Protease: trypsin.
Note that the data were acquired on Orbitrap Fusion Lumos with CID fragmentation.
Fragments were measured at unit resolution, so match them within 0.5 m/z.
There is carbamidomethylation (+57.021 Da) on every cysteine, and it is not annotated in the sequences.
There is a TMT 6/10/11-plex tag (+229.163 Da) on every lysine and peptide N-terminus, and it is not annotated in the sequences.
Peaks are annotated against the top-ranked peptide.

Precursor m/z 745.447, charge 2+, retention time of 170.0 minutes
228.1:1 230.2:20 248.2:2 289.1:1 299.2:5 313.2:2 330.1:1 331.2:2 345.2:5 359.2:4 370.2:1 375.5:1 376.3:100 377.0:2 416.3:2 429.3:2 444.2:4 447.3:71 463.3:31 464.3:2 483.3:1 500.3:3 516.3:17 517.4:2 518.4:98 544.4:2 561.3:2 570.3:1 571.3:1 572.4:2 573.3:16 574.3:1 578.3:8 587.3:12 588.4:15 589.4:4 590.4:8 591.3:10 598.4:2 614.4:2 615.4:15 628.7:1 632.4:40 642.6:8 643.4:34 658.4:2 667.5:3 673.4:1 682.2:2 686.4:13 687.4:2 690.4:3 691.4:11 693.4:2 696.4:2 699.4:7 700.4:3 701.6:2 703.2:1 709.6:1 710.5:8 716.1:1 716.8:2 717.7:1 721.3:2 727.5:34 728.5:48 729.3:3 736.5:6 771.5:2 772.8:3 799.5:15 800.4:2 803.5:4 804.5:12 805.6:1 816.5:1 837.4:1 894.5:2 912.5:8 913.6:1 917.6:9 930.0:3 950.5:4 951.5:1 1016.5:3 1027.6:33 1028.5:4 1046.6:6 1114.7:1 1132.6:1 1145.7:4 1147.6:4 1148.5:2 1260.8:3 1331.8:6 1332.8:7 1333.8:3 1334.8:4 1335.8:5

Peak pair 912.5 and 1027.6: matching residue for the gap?
With a residue mass of 115.0, aspartate (D) matches the gap of 115.1.

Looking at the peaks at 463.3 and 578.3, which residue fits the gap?
The gap comes to 115.0. The residue that fits is aspartate (D), residue mass 115.0.

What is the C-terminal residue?
Lysine (K).

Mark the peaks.
  345.2 b1
  359.2 y1-NH3
  376.3 y1
  444.2 b2
  463.3 y2
  464.3 y2 iso1
  561.3 y3-NH3
  573.3 b3
  574.3 b3 iso1
  578.3 y3
  686.4 b4
  687.4 b4 iso1
  691.4 y4
  736.5 p-H2O²⁺
  799.5 b5
  800.4 b5 iso1
  804.5 y5
  805.6 y5 iso1
  912.5 b6
  913.6 b6 iso1
  917.6 y6
  1027.6 b7
  1046.6 y7
  1145.7 y8

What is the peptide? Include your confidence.
DVEILLDSK
Certainty: 99%

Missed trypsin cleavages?
No site was missed.

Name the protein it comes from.
Laminin subunit alpha-4 (Lama4, P97927), residues 909 to 917.

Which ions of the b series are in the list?
b1, b2, b3, b4, b5, b6 and b7.

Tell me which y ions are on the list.
y1, y2, y3, y4, y5, y6, y7 and y8.